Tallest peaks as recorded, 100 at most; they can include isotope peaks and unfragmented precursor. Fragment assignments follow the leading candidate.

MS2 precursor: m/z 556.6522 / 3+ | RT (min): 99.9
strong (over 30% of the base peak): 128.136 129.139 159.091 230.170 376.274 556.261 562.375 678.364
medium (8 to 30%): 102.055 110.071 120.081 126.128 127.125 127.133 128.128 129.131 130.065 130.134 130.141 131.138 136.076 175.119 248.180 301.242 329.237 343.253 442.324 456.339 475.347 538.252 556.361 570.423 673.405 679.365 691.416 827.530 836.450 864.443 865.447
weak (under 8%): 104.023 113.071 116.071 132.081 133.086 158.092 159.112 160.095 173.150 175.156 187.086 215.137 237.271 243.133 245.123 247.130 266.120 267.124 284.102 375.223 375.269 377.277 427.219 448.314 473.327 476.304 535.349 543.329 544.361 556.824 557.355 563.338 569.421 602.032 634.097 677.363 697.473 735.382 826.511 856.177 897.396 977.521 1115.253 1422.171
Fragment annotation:
376.27 y1 +K[TMT6plex]
475.35 y2 +V
562.38 y3 +S
691.42 y4 +E
329.24 b1 +[TMT6plex]-V
476.30 b2 +F
563.34 b3 +S
678.36 b4 +D
864.44 b5 +W
977.52 b6 +L
544.36 y3-H2O
673.41 y4-H2O
301.24 a1
448.31 a2
836.45 a5
215.14 int. LE-CO
243.13 int. LE
102.06 Imm-E
120.08 Imm-F
159.09 Imm-W
230.17 cleaved tag
126.13 reporter
127.13 reporter
127.13 reporter
128.13 reporter
128.14 reporter
129.13 reporter
129.14 reporter
130.13 reporter
130.14 reporter
131.14 reporter
160.10 Imm-W M+1
377.28 y1 M+1
679.37 b4 M+1
865.45 b5 M+1
Best candidate: [TMT6plex]-VFSDWLESVK[TMT6plex] [almost certain]
Elemental formula: C73[13C]8H124N14[15N]2O21; Theoretical neutral mass: 1666.9336 Da; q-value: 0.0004; Source protein: Complement component C6 (C6, Q29RU4); Residues: 468-477; Taxon: Bos taurus; Observed mass: 1666.935 Da; Order not fixed by the main ion series: none

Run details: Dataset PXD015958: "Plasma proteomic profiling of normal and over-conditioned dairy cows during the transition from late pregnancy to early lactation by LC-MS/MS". The material is from Bos taurus. Sample details: strain: Holstein; material: blood plasma. Protease for the digest: trypsin. The instrument used was Q Exactive Plus.